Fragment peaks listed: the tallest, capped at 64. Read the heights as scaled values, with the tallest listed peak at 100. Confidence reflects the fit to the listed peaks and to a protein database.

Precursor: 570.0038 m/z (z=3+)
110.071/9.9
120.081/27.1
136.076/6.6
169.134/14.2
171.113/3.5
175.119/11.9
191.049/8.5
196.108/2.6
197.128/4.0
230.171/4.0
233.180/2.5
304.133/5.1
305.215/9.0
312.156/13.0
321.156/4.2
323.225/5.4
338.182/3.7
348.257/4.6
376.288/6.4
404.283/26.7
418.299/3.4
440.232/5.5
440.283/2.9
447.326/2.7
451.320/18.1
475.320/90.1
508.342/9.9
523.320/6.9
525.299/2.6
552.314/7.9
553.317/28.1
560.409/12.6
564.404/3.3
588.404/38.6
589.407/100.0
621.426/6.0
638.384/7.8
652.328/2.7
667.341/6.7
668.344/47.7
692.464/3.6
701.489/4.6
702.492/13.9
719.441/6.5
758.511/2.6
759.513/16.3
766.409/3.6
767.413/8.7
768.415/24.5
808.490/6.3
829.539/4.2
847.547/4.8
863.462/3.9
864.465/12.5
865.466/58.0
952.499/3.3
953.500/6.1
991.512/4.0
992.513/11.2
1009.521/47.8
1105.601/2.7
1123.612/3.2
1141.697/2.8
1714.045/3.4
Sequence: (+304.21)-VALIGSPVDLTYR - 0.99
Modifications: a TMTpro tag on the N-terminus | Calculated mass: 1706.9892 Da | Precursor error: +0.2 ppm | Share of listed intensity explained: 31% | Cleavages seen: 11 of 12 | From protein: NADH-ubiquinone oxidoreductase 75 kDa subunit, mitochondrial (Ndufs1, Q66HF1) | Location: 429-441 | Species: Rattus norvegicus | Stretches of unproven order: L10-T11
Peak identities:
475.32,b2
588.40,b3
404.28,b1
312.16,internal PVD
560.41,a3
175.12,y1
305.22,cleaved tag
552.31,y4
667.34,y5
136.08,imm. Y
376.29,a1
701.49,b4
321.16,y2-NH3
863.46,y7
338.18,y2
766.41,y6
447.33,a2
758.51,b5

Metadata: Taxon: Rattus norvegicus. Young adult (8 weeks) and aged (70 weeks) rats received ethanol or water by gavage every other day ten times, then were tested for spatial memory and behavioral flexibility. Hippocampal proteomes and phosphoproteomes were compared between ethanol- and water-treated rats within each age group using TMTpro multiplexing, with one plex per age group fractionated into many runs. Experimental condition: material: hippocampus; time: aged (70 weeks old at start); tmt mix: ethanol gavage and water gavage rats; fraction: 14. Enzyme used for proteolysis: trypsin. MS/MS acquired on Q Exactive HF.